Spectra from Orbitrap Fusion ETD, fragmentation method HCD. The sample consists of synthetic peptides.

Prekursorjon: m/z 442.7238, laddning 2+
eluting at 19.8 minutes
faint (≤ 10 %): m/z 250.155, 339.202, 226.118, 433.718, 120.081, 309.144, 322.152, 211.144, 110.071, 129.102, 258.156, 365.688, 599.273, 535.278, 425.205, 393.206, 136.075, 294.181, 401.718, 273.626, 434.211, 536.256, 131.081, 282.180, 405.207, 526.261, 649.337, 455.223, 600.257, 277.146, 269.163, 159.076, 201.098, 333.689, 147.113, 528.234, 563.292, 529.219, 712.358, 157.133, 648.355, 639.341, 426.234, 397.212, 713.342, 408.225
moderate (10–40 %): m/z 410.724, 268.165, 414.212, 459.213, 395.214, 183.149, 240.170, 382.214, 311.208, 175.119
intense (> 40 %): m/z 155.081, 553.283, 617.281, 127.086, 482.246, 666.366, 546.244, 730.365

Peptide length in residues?
A total of 8 residues.

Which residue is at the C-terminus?
Arginine, symbol R.

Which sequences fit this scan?
GPLASHM[Oxidation]R (0.99)

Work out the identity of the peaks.
110.071 is imm(H), 127.086 is a2, 131.081 is int(AS-CO), 155.081 is b2, 159.076 is int(AS), 175.119 is y1, 183.149 is int(PL-CO), 211.144 is int(PL), 240.170 is a3, 250.155 is b3-H2O, 258.156 is y2-CH4SO, 268.165 is b3, 269.163 is b3 M+1, 273.626 is y4²⁺, 277.146 is y5-CH4SO²⁺, 282.180 is int(PLA), 309.144 is y5²⁺, 311.208 is a4, 322.152 is y2, 333.689 is y6-CH4SO²⁺, 339.202 is b4, 365.688 is y6²⁺, 382.214 is y7-CH4SO²⁺, 395.214 is y3-CH4SO, 405.207 is y7-H2O²⁺, 408.225 is b5-H2O, 410.724 is precursor-CH4SO²⁺, 414.212 is y7²⁺, 426.234 is b5, 433.718 is precursor-H2O²⁺, 434.211 is precursor-NH3²⁺, 459.213 is y3, 482.246 is y4-CH4SO, 528.234 is y4-H2O, 529.219 is y4-NH3, 546.244 is y4, 553.283 is y5-CH4SO, 563.292 is b6, 599.273 is y5-H2O, 600.257 is y5-NH3, 617.281 is y5, 666.366 is y6-CH4SO, 712.358 is y6-H2O, 713.342 is y6-NH3, 730.365 is y6